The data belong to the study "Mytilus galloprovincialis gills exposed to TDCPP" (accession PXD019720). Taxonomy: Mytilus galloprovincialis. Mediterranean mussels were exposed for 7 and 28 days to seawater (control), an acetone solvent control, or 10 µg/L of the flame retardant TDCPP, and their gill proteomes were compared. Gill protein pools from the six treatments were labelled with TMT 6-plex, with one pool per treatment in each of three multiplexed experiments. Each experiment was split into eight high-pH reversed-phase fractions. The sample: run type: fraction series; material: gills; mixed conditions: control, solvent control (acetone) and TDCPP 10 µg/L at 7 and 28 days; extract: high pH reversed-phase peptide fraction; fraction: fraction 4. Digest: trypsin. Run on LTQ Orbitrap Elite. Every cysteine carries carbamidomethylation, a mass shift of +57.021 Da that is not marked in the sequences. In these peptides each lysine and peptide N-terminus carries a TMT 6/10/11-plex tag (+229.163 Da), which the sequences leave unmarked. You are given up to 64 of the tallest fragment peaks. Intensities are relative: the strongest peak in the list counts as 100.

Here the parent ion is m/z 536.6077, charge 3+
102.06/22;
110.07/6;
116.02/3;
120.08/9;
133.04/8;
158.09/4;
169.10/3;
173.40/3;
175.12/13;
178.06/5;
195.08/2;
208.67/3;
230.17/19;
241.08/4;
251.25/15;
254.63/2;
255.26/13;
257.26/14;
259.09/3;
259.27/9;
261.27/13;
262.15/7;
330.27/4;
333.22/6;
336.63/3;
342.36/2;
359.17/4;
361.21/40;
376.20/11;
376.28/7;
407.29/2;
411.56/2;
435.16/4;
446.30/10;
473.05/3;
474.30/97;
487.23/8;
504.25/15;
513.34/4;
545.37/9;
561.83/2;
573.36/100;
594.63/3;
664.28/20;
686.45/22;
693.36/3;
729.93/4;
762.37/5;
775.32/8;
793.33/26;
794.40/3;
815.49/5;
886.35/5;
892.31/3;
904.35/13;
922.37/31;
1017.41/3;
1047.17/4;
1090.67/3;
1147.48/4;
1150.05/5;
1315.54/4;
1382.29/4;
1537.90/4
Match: MLVIEECQNSR - 99%
Modified residues: only the fixed ones
Intensity explained: 73%
Bonds covered: 10 of 10
Order taken from the database: none
Fragment ions: 102.06 [imm. E], 133.04 [imm. C(cam)], 158.09 [y1-NH3+], 175.12 [y1+], 230.17 [cleaved tag], 241.08 [int. EE-H2O], 259.09 [int. EE], 262.15 [y2+], 333.22 [a1+], 359.17 [y3-NH3+], 361.21 [b1+], 376.20 [y3+], 446.30 [a2+], 474.30 [b2+], 487.23 [y4-NH3+], 504.25 [y4+], 545.37 [a3+], 573.36 [b3+], 664.28 [y5+], 686.45 [b4+], 775.32 [y6-H2O+], 793.33 [y6+], 815.49 [b5+], 904.35 [y7-H2O+], 922.37 [y7+]